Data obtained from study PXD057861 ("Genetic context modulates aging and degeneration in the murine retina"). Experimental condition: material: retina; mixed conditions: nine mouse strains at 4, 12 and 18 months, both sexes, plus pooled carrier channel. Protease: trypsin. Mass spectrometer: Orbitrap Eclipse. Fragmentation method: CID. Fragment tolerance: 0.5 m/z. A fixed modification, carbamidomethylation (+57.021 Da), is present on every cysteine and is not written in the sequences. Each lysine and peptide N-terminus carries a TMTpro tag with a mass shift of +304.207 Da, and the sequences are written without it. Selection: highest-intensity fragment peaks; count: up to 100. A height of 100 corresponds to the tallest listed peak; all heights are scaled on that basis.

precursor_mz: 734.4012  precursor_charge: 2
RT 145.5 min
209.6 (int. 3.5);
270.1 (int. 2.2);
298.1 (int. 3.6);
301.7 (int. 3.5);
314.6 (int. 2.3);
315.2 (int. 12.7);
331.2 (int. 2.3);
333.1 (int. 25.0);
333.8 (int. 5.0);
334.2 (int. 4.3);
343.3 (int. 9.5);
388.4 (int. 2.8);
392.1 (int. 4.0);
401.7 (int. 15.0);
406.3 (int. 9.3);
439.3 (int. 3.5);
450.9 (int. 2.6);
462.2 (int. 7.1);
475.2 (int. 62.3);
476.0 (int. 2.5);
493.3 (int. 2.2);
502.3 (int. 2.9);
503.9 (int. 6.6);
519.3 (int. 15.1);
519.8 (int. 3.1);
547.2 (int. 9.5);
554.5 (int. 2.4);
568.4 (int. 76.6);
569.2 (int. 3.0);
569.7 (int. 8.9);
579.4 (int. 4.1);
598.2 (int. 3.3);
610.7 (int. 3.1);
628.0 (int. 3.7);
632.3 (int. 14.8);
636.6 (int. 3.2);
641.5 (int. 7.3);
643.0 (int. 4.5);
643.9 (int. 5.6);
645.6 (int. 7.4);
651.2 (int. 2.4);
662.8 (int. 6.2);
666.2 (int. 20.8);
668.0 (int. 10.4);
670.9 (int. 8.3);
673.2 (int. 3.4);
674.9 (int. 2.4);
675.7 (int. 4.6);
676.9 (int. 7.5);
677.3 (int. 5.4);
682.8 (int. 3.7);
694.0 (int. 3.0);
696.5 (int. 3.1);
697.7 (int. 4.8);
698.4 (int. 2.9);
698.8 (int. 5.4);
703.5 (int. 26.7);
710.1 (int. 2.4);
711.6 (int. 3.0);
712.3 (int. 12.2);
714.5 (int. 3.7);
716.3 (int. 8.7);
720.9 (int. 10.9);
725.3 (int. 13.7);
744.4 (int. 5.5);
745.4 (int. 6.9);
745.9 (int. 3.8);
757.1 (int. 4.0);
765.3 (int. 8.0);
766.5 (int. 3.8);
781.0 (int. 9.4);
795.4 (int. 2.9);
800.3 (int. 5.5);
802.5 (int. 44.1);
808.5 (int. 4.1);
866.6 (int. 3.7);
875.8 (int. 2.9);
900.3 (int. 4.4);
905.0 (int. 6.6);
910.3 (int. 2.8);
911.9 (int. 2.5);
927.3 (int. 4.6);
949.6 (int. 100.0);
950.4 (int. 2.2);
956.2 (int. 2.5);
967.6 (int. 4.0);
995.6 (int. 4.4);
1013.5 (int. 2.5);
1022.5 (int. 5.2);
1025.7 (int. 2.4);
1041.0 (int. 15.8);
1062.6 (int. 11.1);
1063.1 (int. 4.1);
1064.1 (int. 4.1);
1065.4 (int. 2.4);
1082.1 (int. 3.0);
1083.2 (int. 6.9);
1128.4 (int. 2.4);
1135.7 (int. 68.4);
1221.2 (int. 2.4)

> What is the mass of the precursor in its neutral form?
Take the m/z, subtract 1.00728, multiply what remains by 2, and you get 1466.788 Da.

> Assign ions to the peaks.
315.2 is y2-18, 333.1 is y2, 406.3 is b1, 475.2 is a2, 519.3 is y3, 666.2 is y4, 703.5 is b4, 725.3 is precursor-18^2, 802.5 is b5, 949.6 is b6, 950.4 is b6 13C, 1062.6 is y8, 1135.7 is b7

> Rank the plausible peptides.
TPTVVFWQW
Estimated confidence: very high, 99%

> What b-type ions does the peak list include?
b1, b4, b5, b6 and b7.

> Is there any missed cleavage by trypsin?
No, none.

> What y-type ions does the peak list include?
y2, y3, y4 and y8.